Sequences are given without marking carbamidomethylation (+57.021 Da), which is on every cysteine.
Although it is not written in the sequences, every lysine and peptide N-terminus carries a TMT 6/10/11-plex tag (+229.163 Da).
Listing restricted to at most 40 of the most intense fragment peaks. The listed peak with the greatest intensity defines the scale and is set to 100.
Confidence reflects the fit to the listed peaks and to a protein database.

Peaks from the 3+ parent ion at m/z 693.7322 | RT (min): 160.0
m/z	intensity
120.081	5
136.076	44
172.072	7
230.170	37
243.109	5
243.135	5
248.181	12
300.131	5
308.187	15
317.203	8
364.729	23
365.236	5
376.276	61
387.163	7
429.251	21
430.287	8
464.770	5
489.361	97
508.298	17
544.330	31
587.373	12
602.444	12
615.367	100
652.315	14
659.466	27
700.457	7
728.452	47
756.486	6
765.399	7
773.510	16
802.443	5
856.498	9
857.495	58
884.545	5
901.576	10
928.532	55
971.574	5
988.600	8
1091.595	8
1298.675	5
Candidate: SINAIEAYSGANGILK - firm
PTMs: only the fixed ones | Molecular formula: C87[13C]8H157N21[15N]2O28 | Monoisotopic mass: 2078.1777 Da | Cleavages seen: 14 of 15 | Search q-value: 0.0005 | Protein: 3-hydroxyisobutyrate dehydrogenase, mitochondrial (HIBADH, P31937) | Position in protein: 106-121 | Taxon: Homo sapiens | Cleavage: one end was not made by the enzyme
Matched peaks:
120.081	5	none
136.076	44	Y immonium
172.072	7	int NG
230.170	37	intact tag
243.109	5	int GAN
243.135	5	int IE
248.181	12	none
300.131	5	int GANG
308.187	15	none
317.203	8	b1
364.729	23	none
365.236	5	none
376.276	61	y1
387.163	7	none
429.251	21	none
430.287	8	b2
464.770	5	none
489.361	97	y2
508.298	17	none
544.330	31	b3
587.373	12	a4
602.444	12	y3
615.367	100	b4
652.315	14	none
659.466	27	y4
700.457	7	a5
728.452	47	b5
756.486	6	y5-NH3
765.399	7	none
773.510	16	y5
802.443	5	none
856.498	9	none
857.495	58	b6
884.545	5	y7-NH3
901.576	10	y7
928.532	55	b7
971.574	5	y8-NH3
988.600	8	y8
1091.595	8	b8
1298.675	5	none

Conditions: Species of origin: Homo sapiens. Conditions of this sample: material: lung tissue; clinical group: never-smoker lung adenocarcinoma without EGFR or ALK alteration; extract: tryptic peptides, high-pH reversed-phase fraction, global proteome; fraction: 9. Proteolysis was carried out with trypsin. Fragment spectra were generated by HCD and measured on Q Exactive.